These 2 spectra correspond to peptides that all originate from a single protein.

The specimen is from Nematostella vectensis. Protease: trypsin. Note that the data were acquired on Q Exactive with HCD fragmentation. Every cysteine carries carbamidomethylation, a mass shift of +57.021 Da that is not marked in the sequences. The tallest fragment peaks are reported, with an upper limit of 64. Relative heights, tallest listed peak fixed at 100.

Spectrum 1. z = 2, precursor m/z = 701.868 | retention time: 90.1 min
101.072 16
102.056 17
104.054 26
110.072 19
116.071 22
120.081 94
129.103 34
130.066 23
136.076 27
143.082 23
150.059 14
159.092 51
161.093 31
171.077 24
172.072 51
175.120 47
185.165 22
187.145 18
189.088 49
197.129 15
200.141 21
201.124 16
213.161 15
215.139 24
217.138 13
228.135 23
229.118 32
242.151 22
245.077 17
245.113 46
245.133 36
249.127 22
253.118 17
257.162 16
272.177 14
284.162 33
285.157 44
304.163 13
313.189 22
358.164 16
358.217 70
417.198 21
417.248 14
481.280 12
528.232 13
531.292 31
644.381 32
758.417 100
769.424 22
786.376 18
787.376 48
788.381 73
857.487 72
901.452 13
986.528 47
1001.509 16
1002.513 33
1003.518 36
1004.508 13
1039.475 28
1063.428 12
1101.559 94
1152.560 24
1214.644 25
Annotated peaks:
175.120 → y1 +R
304.163 → y2 +E
417.248 → y3 +L
531.292 → y4 +N
644.381 → y5 +L
758.417 → y6 +N
857.487 → y7 +V
986.528 → y8 +E
1101.559 → y9 +D
1214.644 → y10 +L
189.088 → b2 +ST
417.198 → b4 +LD
171.077 → b2-H2O
284.162 → b3-H2O
528.232 → b5-H2O
161.093 → a2
358.164 → internal-LDE
102.056 → E immonium
Candidates:
1. STLDEVNLNLER (prob. 0.99)

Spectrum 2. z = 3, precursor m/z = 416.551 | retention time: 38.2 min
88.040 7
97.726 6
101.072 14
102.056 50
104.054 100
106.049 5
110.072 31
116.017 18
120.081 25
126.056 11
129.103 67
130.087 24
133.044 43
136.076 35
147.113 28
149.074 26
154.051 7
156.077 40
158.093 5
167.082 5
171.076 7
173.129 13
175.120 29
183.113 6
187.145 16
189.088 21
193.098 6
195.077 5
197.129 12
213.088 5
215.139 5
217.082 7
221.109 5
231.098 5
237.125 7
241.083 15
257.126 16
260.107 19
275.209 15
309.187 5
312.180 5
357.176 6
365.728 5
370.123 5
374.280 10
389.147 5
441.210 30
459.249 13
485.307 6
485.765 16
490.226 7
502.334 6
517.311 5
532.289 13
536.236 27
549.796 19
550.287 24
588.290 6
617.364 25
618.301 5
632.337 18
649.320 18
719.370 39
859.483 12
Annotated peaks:
147.113 → y1 +K
275.209 → y2 +K
374.280 → y3 +V
502.334 → y4 +Q
617.364 → y5 +D
309.187 → y5++
365.728 → y6++ +L
859.483 → y7 +E
260.107 → b2 +MQ
389.147 → b3 +E
129.103 → y1-H2O
130.087 → y1-NH3
485.307 → y4-NH3
485.765 → y8-H2O++
549.796 → y9-H2O++
550.287 → y9-NH3++
357.176 → internal-LDQ
88.040 → D immonium
101.072 → Q immonium
102.056 → E immonium
104.054 → M immonium
Candidates:
1. MQEELDQVKK (prob. 0.99)

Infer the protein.
Myosin motor domain-containing protein (NEMVEDRAFT_v1g60683, A7RUF8).

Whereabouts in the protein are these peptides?
STLDEVNLNLER (311-322), MQEELDQVKK (485-494).

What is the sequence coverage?
Of the 513 residues in the protein, the peptides cover 22, or 4%.